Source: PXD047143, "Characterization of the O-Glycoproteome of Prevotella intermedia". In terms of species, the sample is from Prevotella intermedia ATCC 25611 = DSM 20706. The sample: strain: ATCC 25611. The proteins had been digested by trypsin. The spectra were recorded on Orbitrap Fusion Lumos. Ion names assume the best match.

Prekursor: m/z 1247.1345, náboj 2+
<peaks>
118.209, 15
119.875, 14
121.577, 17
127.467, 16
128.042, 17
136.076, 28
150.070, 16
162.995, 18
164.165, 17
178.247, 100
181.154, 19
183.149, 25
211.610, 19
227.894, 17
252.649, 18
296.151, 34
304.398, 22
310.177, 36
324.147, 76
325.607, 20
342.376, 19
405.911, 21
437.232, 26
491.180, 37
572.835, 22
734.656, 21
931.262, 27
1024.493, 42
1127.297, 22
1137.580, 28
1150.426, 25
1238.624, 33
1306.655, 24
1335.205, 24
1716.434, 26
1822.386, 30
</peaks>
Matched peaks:
mz,ion
310.177,y2
1024.493,y9
1137.580,y10
1238.624,y11
324.147,b2
437.232,b3
296.151,a2
136.076,Imm-Y
Likeliest peptide: HWINVLSEYITLGVDIQSDYK (90%)
Modified residues: none | Molecular formula: C115H173N27O35 | Calculated mass: 2492.2587 Da | Intensity explained: 31% | Backbone bonds with an ion: 6 of 20 | Residues the ladder does not order: H1-W2, N4-I10, G13-D19, Y20-K21